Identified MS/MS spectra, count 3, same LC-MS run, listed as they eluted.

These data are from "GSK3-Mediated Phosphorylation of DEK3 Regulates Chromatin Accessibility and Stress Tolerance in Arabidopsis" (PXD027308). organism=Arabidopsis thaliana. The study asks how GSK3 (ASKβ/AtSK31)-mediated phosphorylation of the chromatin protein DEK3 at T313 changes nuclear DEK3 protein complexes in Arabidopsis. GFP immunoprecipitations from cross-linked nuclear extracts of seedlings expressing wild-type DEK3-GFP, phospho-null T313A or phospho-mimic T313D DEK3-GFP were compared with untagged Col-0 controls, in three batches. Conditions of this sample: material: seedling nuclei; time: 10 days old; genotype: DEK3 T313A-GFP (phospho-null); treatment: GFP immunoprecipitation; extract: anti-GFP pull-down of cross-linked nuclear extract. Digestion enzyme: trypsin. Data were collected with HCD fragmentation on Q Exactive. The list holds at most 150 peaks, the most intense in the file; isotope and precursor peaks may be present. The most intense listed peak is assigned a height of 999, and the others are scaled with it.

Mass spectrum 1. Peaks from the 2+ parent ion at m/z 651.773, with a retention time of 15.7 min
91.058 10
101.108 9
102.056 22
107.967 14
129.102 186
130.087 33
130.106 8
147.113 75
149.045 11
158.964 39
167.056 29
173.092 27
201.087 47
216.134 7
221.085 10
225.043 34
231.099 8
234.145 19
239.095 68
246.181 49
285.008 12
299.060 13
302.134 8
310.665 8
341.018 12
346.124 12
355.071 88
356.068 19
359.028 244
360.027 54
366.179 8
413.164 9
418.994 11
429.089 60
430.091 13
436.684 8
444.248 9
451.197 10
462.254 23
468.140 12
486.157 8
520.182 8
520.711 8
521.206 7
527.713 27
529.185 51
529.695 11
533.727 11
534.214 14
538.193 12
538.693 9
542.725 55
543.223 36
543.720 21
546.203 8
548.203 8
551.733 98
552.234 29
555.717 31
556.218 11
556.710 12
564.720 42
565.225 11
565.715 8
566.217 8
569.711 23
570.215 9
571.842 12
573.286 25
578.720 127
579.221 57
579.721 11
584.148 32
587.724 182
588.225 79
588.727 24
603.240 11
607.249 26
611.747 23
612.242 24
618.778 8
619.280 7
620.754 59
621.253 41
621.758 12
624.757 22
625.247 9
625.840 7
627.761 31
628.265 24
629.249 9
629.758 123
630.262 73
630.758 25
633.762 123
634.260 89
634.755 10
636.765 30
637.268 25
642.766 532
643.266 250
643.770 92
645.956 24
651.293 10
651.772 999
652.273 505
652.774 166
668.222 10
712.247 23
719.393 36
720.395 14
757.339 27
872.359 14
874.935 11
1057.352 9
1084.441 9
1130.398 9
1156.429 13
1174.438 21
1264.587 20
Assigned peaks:
* 101.11 = imm(K)
* 102.06 = imm(E)
* 129.10 = y1-H2O
* 130.09 = y1-NH3
* 130.11 = y1-H2O iso1
* 147.11 = y1
* 173.09 = a2
* 201.09 = b2
* 231.10 = ET internal
* 246.18 = y2
* 302.13 = b3
* 346.12 = ESE internal
* 413.16 = b4-H2O
* 436.68 = y7++
* 444.25 = y4-H2O
* 462.25 = y4
* 520.18 = b9-H2O++
* 529.19 = b9++
* 542.73 = y9-H2O++
* 543.22 = y9-H2O++ iso1
* 543.72 = y9-H2O++ iso2
* 551.73 = y9++
* 552.23 = y9++ iso1
* 569.71 = b10-H2O++
* 570.22 = b10-H2O++ iso1
* 573.29 = y5-H2O
* 578.72 = b10++
* 579.22 = b10++ iso1
* 579.72 = b10++ iso2
* 584.15 = b5
* 607.25 = y10-H2O++
* 642.77 = p-H2O++
* 643.27 = p-H2O++ iso1
* 643.77 = p-H2O++ iso2
* 651.77 = p++
* 652.27 = p++ iso1
* 652.77 = p++ iso2
* 712.25 = b6
* 719.39 = y6
* 720.40 = y6 iso1
* 872.36 = y7
* 1057.35 = b9
* 1084.44 = y9-H2O
* 1156.43 = b10
Sequences that fit:
* AETEDKESEVK plus a calcium ion in place of two protons (+37.947 Da), site not determined, 90%

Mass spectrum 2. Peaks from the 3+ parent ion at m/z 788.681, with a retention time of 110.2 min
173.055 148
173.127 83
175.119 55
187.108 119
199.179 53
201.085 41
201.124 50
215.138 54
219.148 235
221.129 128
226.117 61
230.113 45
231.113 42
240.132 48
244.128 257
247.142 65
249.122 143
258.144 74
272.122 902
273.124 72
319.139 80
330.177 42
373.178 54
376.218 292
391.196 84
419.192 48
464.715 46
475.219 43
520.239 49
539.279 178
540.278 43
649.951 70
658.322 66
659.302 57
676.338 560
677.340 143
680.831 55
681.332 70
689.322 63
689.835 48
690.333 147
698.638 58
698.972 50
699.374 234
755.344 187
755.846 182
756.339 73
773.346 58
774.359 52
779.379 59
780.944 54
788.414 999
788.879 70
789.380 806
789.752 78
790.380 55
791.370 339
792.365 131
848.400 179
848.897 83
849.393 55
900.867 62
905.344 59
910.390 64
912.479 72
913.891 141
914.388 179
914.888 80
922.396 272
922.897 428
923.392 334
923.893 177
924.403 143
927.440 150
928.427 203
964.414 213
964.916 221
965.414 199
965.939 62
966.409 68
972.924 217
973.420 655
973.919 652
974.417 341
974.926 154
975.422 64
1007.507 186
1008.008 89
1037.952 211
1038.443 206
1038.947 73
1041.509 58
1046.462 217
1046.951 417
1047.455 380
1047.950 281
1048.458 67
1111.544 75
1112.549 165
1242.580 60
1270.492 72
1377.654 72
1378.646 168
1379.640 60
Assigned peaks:
* 173.06 = b2
* 187.11 = SV internal
* 201.09 = EA internal
* 219.15 = VF-CO internal
* 221.13 = FT-CO internal
* 230.11 = TQ internal
* 231.11 = FT-H2O internal
* 244.13 = a3
* 247.14 = VF internal
* 249.12 = FT internal
* 258.14 = y2-NH3
* 272.12 = b3
* 273.12 = b3 iso1
* 376.22 = y3
* 391.20 = a4
* 419.19 = b4
* 464.72 = y7++
* 520.24 = b5
* 539.28 = y4
* 540.28 = y4 iso1
* 658.32 = y5-H2O
* 676.34 = y5
* 677.34 = y5 iso1
* 680.83 = y11-H2O++
* 681.33 = y11-H2O++ iso1
* 689.84 = y11++
* 755.34 = y12++
* 755.85 = y12++ iso1
* 773.35 = y6-H2O
* 791.37 = y6
* 848.40 = y14++
* 848.90 = y14++ iso1
* 849.39 = y14++ iso2
* 913.89 = y15-H2O++
* 914.39 = y15-NH3++
* 914.89 = y15-NH3++ iso1
* 922.90 = y15++
* 923.39 = y15++ iso1
* 923.89 = y15++ iso2
* 928.43 = y7
* 964.41 = y16-H2O++
* 964.92 = y16-H2O++ iso1
* 965.41 = y16-H2O++ iso2
* 973.42 = y16++
* 973.92 = y16++ iso1
* 974.42 = y16++ iso2
* 974.93 = y16++ iso3
* 1037.95 = y17-H2O++
* 1041.51 = y8
* 1046.95 = y17++
* 1047.46 = y17++ iso1
* 1047.95 = y17++ iso2
* 1048.46 = y17++ iso3
* 1112.55 = y9
* 1378.65 = y11
* 1379.64 = y11 iso1
Sequences that fit:
* GDVFTC[+45.9877]SVMHEALHN[+0.9840]HYTQK, 90%

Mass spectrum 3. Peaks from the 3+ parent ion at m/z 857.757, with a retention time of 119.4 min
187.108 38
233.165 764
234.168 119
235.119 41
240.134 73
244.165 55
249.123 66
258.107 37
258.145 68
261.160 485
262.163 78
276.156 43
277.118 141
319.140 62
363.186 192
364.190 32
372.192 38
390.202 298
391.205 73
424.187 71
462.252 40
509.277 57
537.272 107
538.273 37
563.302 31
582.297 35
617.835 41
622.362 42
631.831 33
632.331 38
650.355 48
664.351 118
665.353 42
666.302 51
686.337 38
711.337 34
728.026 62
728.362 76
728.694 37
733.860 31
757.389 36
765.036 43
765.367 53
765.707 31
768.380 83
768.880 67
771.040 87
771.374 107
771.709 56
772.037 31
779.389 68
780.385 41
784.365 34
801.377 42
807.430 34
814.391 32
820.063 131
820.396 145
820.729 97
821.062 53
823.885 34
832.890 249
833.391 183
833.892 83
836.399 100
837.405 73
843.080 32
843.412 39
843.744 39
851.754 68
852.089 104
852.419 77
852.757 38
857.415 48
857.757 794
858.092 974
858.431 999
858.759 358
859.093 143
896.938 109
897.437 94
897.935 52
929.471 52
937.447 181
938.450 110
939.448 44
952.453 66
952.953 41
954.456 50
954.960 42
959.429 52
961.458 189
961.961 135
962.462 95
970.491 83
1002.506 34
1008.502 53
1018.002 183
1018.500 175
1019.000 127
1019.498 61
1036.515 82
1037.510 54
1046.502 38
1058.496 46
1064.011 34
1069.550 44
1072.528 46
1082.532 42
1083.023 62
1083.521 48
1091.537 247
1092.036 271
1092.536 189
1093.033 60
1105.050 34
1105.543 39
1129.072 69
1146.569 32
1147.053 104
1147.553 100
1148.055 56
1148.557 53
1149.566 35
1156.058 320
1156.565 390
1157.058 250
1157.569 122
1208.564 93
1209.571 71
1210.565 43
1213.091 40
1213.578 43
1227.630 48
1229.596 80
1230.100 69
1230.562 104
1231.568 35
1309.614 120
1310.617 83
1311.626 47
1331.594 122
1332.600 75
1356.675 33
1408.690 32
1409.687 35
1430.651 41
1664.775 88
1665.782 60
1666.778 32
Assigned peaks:
* 187.11 = VS internal
* 233.17 = a2
* 234.17 = a2 iso1
* 235.12 = PH internal
* 249.12 = FE-CO internal
* 258.15 = y2-H2O
* 261.16 = b2
* 262.16 = b2 iso1
* 276.16 = y2
* 277.12 = FE internal
* 363.19 = y3
* 364.19 = y3 iso1
* 372.19 = b3-H2O
* 390.20 = b3
* 391.21 = b3 iso1
* 424.19 = FEF internal
* 462.25 = y4
* 509.28 = a4
* 537.27 = b4
* 538.27 = b4 iso1
* 563.30 = y5
* 622.36 = a5
* 650.36 = b5
* 664.35 = y6
* 665.35 = y6 iso1
* 666.30 = y13++
* 728.03 = y20+++
* 728.36 = y20+++ iso1
* 728.69 = y20+++ iso2
* 768.38 = b13++
* 768.88 = b13++ iso1
* 771.04 = y21+++
* 771.37 = y21+++ iso1
* 771.71 = y21+++ iso2
* 772.04 = y21+++ iso3
* 784.37 = y15++
* 820.06 = y22+++
* 820.40 = y22+++ iso1
* 820.73 = y22+++ iso2
* 821.06 = y22+++ iso3
* 823.89 = y16-H2O++
* 832.89 = y16++
* 833.39 = y16++ iso1
* 833.89 = y16++ iso2
* 836.40 = y8
* 837.41 = y8 iso1
* 851.75 = p-H2O+++
* 852.09 = p-H2O+++ iso1
* 852.42 = p-H2O+++ iso2
* 852.76 = p-H2O+++ iso3
* 857.76 = p+++
* 858.09 = p+++ iso1
* 858.43 = p+++ iso2
* 858.76 = p+++ iso3
* 937.45 = y9
* 938.45 = y9 iso1
* 939.45 = y9 iso2
* 952.45 = y18-H2O++
* 952.95 = y18-H2O++ iso1
* 954.46 = b17++
* 954.96 = b17++ iso1
* 961.46 = y18++
* 961.96 = y18++ iso1
* 962.46 = y18++ iso2
* 1018.00 = y19++
* 1018.50 = y19++ iso1
* 1019.00 = y19++ iso2
* 1019.50 = y19++ iso3
* 1036.52 = y10
* 1037.51 = y10 iso1
* 1046.50 = b19-H2O++
* 1082.53 = y20-H2O++
* 1083.02 = y20-NH3++
* 1083.52 = y20-NH3++ iso1
* 1091.54 = y20++
* 1092.04 = y20++ iso1
* 1092.54 = y20++ iso2
* 1093.03 = y20++ iso3
* 1105.05 = b20++
* 1105.54 = b20++ iso1
* 1147.05 = y21-H2O++
* 1147.55 = y21-H2O++ iso1
* 1148.06 = y21-H2O++ iso2
* 1148.56 = y21-H2O++ iso3
* 1156.06 = y21++
* 1156.57 = y21++ iso1
* 1157.06 = y21++ iso2
* 1157.57 = y21++ iso3
* 1213.09 = b22++
* 1229.60 = y22++
* 1230.10 = y22++ iso1
* 1331.59 = y13
* 1332.60 = y13 iso1
* 1430.65 = y14
* 1664.78 = y16
* 1665.78 = y16 iso1
* 1666.78 = y16 iso2
Sequences that fit:
* LFEFLEKPHVTGDVTGDTTVSEK plus a sodium ion in place of a proton (+21.982 Da), site not determined, 90%